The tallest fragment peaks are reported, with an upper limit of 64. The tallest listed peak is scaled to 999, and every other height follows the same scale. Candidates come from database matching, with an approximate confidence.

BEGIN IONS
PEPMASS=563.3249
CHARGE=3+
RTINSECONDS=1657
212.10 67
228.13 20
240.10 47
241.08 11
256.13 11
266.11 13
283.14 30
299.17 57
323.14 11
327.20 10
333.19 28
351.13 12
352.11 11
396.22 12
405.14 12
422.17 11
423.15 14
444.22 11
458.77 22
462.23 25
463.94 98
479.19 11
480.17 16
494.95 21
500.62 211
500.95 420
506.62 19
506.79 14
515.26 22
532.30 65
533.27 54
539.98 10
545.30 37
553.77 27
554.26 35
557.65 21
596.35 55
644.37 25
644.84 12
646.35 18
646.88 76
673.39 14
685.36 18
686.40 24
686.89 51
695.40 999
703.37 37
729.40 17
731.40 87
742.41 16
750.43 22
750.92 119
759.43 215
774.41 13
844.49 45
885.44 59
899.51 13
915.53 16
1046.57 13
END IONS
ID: AVQPTKFAVTVRQSR
Assignment confidence: 90%
PTMs: none; Formula: C74H126N24O21; Intensity explained: 59%; Bonds covered: 6 of 14
Peak identities: 695.40 -> y12²⁺, 759.43 -> y13²⁺, 750.92 -> y13-NH3²⁺, 463.94 -> y12³⁺, 646.88 -> y11²⁺, 532.30 -> y9²⁺, 299.17 -> b3, 596.35 -> y10²⁺, 686.89 -> y12-NH3²⁺, 844.49 -> precursor²⁺, 545.30 -> internal-PTKFA, 644.37 -> internal-PTKFAV, 686.40 -> y12-H2O²⁺, 750.43 -> y13-H2O²⁺, 458.77 -> y8²⁺, 557.65 -> precursor-NH3³⁺, 228.13 -> internal-VQ, 506.62 -> y13³⁺, 729.40 -> y6-NH3, 899.51 -> y8-NH3, 1046.57 -> y9-NH3, 396.22 -> b4, 327.20 -> internal-PTK

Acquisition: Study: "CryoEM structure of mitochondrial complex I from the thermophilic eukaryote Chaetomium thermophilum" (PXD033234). Sample source (organism): Thermochaetoides thermophila. Sample details: material: purified mitochondrial complex I. The digesting enzyme was trypsin. Instrument: Orbitrap Fusion Lumos, HCD.